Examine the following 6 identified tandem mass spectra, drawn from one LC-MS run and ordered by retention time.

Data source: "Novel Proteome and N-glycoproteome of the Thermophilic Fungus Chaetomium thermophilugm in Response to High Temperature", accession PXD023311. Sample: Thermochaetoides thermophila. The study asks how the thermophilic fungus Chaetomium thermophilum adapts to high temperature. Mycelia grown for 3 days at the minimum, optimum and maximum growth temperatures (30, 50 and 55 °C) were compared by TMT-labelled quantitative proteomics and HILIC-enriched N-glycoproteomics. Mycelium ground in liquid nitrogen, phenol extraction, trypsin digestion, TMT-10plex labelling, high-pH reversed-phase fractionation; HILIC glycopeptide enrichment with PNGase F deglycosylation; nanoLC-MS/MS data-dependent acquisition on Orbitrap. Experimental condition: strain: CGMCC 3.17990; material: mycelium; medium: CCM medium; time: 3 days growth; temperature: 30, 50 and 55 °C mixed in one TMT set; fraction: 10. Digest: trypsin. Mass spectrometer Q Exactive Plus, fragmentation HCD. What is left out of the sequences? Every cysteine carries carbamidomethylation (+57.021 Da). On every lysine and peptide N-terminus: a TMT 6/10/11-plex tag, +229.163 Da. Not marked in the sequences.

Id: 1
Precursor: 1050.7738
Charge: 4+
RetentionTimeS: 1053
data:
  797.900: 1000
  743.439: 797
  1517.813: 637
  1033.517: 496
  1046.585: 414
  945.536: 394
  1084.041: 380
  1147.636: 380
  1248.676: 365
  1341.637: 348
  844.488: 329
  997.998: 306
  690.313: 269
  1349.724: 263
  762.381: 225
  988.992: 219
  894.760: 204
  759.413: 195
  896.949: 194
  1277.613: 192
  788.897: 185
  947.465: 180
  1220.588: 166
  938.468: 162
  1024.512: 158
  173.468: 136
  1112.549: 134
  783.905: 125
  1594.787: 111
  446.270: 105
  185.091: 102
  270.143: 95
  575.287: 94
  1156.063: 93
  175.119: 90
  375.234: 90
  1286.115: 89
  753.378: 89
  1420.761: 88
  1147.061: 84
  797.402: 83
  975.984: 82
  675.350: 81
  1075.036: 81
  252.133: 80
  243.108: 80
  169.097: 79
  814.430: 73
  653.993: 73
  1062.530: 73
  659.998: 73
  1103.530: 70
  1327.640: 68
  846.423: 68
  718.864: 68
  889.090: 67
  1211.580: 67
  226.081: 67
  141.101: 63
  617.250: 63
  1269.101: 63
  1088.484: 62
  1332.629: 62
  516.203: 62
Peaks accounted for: 141.101 = int(AP-CO), 169.097 = int(AP), 175.119 = y1, 185.091 = int(PS), 243.108 = int(NQ), 252.133 = int(APT-H2O), 270.143 = int(APT), 375.234 = y3, 446.270 = y4, 575.287 = b3, 675.350 = b9^2+, 690.313 = b4, 718.864 = b10^2+, 743.439 = y7, 753.378 = b11-H2O^2+, 759.413 = y15^2+, 762.381 = b11^2+, 788.897 = b12-H2O^2+, 797.900 = b12^2+, 814.430 = y16-H2O^2+, 844.488 = y8, 846.423 = b13^2+, 896.949 = b14^2+, 938.468 = b15-H2O^2+, 945.536 = y9, 947.465 = b15^2+, 988.992 = b16-H2O^2+, 997.998 = b16^2+, 1024.512 = b17-H2O^2+, 1033.517 = b17^2+, 1046.585 = y10, 1075.036 = b18-H2O^2+, 1084.041 = b18^2+, 1112.549 = b19^2+, 1147.061 = b20-H2O^2+, 1147.636 = y11, 1156.063 = b20^2+, 1211.580 = b21-H2O^2+, 1220.588 = b21^2+, 1248.676 = y12, 1269.101 = b22-NH3^2+, 1277.613 = b22^2+, 1332.629 = b23-H2O^2+, 1341.637 = b23^2+, 1349.724 = y13, 1420.761 = y14, 1517.813 = y15, 1594.787 = b12
Candidates: {"TEDDGKGSTSSAPTTTATGSENQPATTTTTTPSLASLR selected as M+1": "secure, 98%"}
Chemical formula: C166[13C]8H290N46[15N]2O71; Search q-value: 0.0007; Order taken from the database: T1-D3, G5-T9, P32-L34, S36-L37

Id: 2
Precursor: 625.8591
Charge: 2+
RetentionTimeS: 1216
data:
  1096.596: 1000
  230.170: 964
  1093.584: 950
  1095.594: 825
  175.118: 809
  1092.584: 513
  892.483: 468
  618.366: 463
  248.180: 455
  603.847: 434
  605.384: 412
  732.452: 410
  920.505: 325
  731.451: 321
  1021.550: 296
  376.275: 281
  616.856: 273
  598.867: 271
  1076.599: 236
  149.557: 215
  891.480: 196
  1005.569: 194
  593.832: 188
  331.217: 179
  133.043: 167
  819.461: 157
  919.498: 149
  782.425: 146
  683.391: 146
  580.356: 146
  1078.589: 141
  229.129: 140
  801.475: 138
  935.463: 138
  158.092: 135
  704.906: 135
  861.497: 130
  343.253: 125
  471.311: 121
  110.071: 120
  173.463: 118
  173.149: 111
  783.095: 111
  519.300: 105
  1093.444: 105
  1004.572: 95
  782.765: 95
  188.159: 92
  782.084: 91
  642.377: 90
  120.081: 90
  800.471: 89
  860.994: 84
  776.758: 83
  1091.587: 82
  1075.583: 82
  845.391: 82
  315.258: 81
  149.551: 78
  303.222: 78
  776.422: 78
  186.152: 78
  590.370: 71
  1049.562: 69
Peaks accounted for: 133.043 = C(cam) immonium, 158.092 = y1-NH3, 175.118 = y1, 229.129 = y2-NH3, 230.170 = cleaved tag, 303.222 = a1, 331.217 = b1, 519.300 = b3, 590.370 = a4, 616.856 = precursor-NH3^2+, 618.366 = b4, 731.451 = b5, 732.452 = b5 13C, 891.480 = b6, 892.483 = b6 13C, 919.498 = y8, 920.505 = y8 13C, 1004.572 = b7, 1005.569 = b7 13C, 1075.583 = b8
Candidates: {"TTSVLCLAR selected as M+1": "secure, 99%"}
Chemical formula: C50[13C]4H97N14[15N]O16S; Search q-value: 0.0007; Order taken from the database: T2-S3

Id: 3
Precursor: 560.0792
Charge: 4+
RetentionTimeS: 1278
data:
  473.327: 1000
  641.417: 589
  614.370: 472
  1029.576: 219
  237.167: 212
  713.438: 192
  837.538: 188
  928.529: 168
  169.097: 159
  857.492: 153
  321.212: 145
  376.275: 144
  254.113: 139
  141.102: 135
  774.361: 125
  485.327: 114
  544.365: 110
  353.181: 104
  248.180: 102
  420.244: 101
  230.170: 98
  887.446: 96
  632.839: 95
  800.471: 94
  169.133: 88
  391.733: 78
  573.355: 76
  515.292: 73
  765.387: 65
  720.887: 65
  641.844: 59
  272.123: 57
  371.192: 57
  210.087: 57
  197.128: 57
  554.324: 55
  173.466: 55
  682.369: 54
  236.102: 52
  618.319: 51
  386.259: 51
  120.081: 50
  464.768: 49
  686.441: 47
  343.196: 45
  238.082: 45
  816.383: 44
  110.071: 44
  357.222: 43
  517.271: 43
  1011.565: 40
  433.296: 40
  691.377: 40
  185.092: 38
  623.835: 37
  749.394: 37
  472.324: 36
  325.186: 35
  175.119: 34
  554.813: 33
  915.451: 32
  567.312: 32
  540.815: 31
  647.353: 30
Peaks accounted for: 141.102 = int(PA-CO), 169.097 = int(PA), 169.133 = int(VP-CO), 185.092 = int(PS), 197.128 = int(VP), 230.170 = cleaved tag, 237.167 = y2^2+, 254.113 = int(PSS-H2O), 272.123 = int(PSS), 321.212 = y4^2+, 371.192 = int(PSSV), 376.275 = y1, 386.259 = b2, 473.327 = y2, 485.327 = b3, 544.365 = y3, 567.312 = int(PSSVPV), 614.370 = b4, 641.417 = y4, 713.438 = b5, 800.471 = b6, 837.538 = y6, 857.492 = b7, 928.529 = b8, 1011.565 = b9-H2O, 1029.576 = b9
Candidates: {"GVVEVSGATPSSVPVPAPK selected as M+1": "secure, 99%"}
Chemical formula: C95[13C]8H172N22[15N]2O30; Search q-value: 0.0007; Order taken from the database: G1-V2, P10-V13, P14-V15

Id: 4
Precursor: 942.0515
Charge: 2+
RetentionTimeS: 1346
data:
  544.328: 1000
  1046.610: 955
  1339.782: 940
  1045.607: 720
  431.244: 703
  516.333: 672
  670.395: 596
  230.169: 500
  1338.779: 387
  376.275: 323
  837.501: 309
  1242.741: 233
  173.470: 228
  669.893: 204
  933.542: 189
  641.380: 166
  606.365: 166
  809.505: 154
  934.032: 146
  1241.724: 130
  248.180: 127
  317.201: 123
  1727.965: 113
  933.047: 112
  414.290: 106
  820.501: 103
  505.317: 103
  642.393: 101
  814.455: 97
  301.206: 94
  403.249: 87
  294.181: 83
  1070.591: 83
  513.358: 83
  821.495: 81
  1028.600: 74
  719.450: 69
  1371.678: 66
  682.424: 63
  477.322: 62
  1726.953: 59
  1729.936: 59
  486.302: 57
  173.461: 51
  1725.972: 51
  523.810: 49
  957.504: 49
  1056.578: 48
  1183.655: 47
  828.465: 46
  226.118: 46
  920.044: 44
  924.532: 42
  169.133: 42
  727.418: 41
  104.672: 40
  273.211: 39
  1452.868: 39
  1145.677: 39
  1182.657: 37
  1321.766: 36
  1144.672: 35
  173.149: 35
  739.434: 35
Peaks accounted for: 226.118 = int(PQ), 230.169 = cleaved tag, 294.181 = int(PPV), 317.201 = b1, 376.275 = y1, 403.249 = a2, 431.244 = b2, 505.317 = y2, 516.333 = a3, 544.328 = b3, 606.365 = y3, 641.380 = b4, 669.893 = y10^2+, 670.395 = y10^2+ 13C, 719.450 = y4, 809.505 = a6, 820.501 = y5, 837.501 = b6, 933.047 = precursor-NH3^2+, 933.542 = precursor-NH3^2+ 13C, 1045.607 = y7, 1046.610 = y7 13C, 1144.672 = y8, 1145.677 = y8 13C, 1241.724 = y9, 1338.779 = y10, 1339.782 = y10 13C
Candidates: {"SNLPPVPQTLTEK selected as M+1": "secure, 99%"}
Chemical formula: C79[13C]8H146N18[15N]2O25; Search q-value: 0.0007; Order taken from the database: P7-Q8

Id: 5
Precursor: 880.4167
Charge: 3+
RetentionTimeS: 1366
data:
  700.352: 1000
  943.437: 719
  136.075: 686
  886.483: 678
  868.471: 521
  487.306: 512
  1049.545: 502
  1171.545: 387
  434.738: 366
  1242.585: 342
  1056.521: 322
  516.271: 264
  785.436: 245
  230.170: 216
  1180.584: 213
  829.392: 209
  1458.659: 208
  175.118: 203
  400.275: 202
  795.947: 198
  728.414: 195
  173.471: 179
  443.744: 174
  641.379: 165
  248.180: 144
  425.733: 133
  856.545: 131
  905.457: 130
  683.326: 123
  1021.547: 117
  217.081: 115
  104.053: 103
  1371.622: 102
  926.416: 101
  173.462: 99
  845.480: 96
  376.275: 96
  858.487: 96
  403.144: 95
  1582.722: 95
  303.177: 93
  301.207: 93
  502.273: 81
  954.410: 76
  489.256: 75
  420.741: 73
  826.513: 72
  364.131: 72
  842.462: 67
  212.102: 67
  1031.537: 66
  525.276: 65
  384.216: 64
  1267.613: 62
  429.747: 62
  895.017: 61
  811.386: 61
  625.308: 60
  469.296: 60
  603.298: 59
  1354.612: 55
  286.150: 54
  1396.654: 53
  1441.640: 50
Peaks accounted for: 104.053 = M immonium, 136.075 = Y immonium, 175.118 = y1, 212.102 = int(PN), 217.081 = int(SE), 230.170 = cleaved tag, 286.150 = y2-NH3, 301.207 = b1, 303.177 = y2, 400.275 = b2, 403.144 = int(SEAD), 469.296 = b3-H2O, 487.306 = b3, 489.256 = y3, 603.298 = y4, 641.379 = b5, 683.326 = y5-NH3, 700.352 = y5, 728.414 = b6, 785.436 = b7, 811.386 = y6-H2O, 829.392 = y6, 858.487 = a8, 868.471 = b8-H2O, 886.483 = b8, 926.416 = y7-NH3, 943.437 = y7, 1021.547 = a9, 1031.537 = b9-H2O, 1049.545 = b9, 1056.521 = y8, 1171.545 = y9, 1180.584 = b10, 1242.585 = y10, 1267.613 = b11, 1371.622 = y11, 1396.654 = b12, 1441.640 = y12-NH3, 1458.659 = y12, 1582.722 = b14
Candidates: {"AVSPGSGTYMSEADINEPNWQR selected as M+1": "secure, 99%"}
Chemical formula: C110[13C]4H173N30[15N]O39S; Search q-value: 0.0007; Order taken from the database: P4-G5

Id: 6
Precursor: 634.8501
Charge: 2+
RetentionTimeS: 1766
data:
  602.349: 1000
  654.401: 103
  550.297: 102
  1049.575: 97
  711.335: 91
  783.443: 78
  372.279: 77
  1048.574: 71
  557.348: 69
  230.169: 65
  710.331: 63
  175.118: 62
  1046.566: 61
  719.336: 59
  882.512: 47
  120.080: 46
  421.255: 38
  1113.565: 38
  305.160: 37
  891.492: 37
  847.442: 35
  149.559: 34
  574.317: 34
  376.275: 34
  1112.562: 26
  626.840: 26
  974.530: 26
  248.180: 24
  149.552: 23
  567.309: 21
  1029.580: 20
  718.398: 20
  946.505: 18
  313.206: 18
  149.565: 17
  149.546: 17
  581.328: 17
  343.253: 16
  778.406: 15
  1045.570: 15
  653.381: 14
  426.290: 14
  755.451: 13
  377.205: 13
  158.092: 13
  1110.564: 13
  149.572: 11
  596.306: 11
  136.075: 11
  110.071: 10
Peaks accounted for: 120.080 = F immonium, 158.092 = y1-NH3, 175.118 = y1, 230.169 = cleaved tag, 305.160 = y2-NH3, 377.205 = b1, 421.255 = y3, 426.290 = b2-CH4SO, 550.297 = y4, 602.349 = precursor-CH4SO^2+, 654.401 = b4-CH4SO, 718.398 = b4, 778.406 = y6, 783.443 = b5-CH4SO, 847.442 = b5, 882.512 = b6-CH4SO, 891.492 = y7, 946.505 = b6, 1029.580 = b7-CH4SO
Candidates: {"M[Oxidation]ILDEVFR selected as M+1": "secure, 99%"}
Chemical formula: C54[13C]4H95N12[15N]O16S; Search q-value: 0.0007; Order taken from the database: L3-D4